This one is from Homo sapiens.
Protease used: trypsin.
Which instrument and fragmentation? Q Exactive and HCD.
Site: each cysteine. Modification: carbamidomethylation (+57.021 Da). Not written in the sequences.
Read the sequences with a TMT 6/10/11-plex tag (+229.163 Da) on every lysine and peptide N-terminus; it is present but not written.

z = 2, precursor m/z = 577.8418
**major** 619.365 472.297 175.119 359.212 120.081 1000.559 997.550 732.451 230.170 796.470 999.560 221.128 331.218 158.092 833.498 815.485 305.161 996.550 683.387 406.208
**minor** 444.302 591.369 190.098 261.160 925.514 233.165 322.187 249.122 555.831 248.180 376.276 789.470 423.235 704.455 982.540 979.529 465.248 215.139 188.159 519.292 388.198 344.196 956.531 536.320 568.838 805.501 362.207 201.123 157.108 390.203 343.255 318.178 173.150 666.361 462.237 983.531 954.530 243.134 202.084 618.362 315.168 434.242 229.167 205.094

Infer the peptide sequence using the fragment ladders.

Neutral mass 1153.669 Da (precursor m/z 577.8418, 2+).

We read the y series from the C-terminus, starting from water plus a proton (19.018):
y1 175.119: +156.101 = R
y2 322.187: +147.068 = F
y3 423.235: +101.048 = T
y4 536.320: +113.085 = L/I
y5 683.387: +147.067 = F
y6 796.470: +113.083 = L/I
Spacing between the final y ion and MH+: 358.21 = E with the terminal +229.16

The b ladder begins at 1.007 (a proton) and is read from the N-terminus:
b1 359.212: +358.205 = E with the terminal +229.16
b2 472.297: +113.085 = L/I
b3 619.365: +147.068 = F
b4 732.451: +113.086 = L/I
b5 833.498: +101.047 = T
Step from the final b ion to the whole peptide (MH+ - H2O): 303.17 = a gap, perhaps F + R

Matched peptide: EIFITFR. Calculated mass: 1153.670 Da. Note that the steps do not separate L from I.

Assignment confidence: 0.99
What each peak is: 120.081: immonium F | 157.108: y1-H2O | 158.092: y1-NH3 | 175.119: y1 | 215.139: int. IT | 221.128: int. TF-CO | 230.170: cleaved tag | 233.165: int. IF-CO | 249.122: int. TF | 261.160: int. IF | 305.161: y2-NH3 | 322.187: y2 | 331.218: a1 | 344.196: int. FIT-H2O | 359.212: b1 | 362.207: int. FIT | 406.208: y3-NH3 | 423.235: y3 | 444.302: a2 | 472.297: b2 | 519.292: y4-NH3 | 536.320: y4 | 568.838: parent-H2O^2 | 591.369: a3 | 619.365: b3 | 666.361: y5-NH3 | 683.387: y5 | 704.455: a4 | 732.451: b4 | 796.470: y6 | 805.501: a5 | 815.485: b5-H2O | 833.498: b5